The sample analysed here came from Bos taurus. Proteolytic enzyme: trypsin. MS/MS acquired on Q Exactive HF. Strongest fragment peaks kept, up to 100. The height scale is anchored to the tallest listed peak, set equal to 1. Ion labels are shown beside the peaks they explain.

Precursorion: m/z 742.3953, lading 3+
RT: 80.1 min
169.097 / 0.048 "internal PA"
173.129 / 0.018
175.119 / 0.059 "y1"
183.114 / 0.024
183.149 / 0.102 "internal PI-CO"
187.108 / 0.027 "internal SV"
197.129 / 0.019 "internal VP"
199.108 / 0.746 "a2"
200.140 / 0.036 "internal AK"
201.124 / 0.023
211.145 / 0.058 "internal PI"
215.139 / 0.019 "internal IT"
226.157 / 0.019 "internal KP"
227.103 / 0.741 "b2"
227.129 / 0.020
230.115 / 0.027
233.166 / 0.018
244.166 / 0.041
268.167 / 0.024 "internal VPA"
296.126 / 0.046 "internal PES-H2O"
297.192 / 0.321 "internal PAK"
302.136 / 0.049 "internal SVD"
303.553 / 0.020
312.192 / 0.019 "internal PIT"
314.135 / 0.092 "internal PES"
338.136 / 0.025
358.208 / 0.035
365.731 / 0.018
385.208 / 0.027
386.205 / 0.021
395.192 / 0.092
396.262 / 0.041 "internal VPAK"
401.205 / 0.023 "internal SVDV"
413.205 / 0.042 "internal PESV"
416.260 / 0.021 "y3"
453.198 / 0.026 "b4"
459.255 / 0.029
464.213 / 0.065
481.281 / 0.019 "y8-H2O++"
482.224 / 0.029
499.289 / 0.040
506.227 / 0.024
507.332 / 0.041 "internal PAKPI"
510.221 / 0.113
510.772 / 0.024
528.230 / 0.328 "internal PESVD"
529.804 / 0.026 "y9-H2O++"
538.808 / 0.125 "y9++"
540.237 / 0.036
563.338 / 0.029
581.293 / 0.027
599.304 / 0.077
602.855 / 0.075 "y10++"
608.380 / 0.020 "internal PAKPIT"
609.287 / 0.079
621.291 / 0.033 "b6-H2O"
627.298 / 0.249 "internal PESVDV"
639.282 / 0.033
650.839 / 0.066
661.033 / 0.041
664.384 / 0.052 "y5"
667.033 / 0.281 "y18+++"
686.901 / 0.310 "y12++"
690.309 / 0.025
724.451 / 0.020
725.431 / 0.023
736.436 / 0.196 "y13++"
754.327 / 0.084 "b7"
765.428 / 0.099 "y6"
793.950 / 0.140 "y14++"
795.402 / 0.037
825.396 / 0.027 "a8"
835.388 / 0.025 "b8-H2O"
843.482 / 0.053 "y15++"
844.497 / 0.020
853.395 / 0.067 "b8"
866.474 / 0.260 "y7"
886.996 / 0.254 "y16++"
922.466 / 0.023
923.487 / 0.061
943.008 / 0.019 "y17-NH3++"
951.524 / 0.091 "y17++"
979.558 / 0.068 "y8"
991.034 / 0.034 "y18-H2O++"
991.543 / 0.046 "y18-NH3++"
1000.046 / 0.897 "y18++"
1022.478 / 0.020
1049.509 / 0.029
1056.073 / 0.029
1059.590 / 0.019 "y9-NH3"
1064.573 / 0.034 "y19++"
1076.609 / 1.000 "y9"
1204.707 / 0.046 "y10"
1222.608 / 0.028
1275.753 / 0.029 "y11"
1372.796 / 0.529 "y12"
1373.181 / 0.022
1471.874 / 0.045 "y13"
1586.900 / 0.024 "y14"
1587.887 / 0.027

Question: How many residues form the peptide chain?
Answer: A total of 20 residues.

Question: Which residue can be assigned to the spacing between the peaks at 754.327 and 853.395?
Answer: A gap of 99.068 fits valine (V), residue mass 99.068.

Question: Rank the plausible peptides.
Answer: PEPESVDVPAKPITTTFLQR, 0.99